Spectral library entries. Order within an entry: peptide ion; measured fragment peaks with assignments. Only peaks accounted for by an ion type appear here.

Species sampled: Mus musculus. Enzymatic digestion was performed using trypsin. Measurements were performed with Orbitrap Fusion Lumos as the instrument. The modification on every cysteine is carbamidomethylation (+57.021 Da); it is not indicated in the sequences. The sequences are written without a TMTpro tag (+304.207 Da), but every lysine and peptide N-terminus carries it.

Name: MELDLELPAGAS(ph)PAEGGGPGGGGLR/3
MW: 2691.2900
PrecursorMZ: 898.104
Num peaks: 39
141.102 91 int PA-CO
169.097 133 int PA
175.119 116 y1
201.123 43 int LD-CO
226.118 139 int PAG
229.118 45 int LD
243.133 39 int EL
269.124 40 int GGGP
298.139 49 int PAE
305.214 94 cleaved tag
408.260 45 a1
436.254 125 b1
459.267 42 y5
541.273 54 y13 2+
565.297 220 b2
575.783 68 y14-H3PO4 2+
611.301 45 y15-H3PO4 2+
613.341 131 y7
639.815 35 y16-H3PO4 2+
650.385 36 a3
670.362 124 y8
675.329 38 y17-H3PO4 2+
678.381 173 b3
723.857 181 y18-H3PO4 2+
727.384 129 y9
767.378 45 y10-NH3
784.405 643 y10
793.408 999 b4
895.436 63 y11-H2O
906.492 342 b5
913.448 391 y11
984.484 173 y12
1064.514 43 y23 2+
1081.537 548 y13
1150.560 134 y14-H3PO4
1221.595 112 y15-H3PO4
1278.616 193 y16-H3PO4
1349.653 170 y17-H3PO4
1446.705 496 y18-H3PO4
ID confidence: 0.99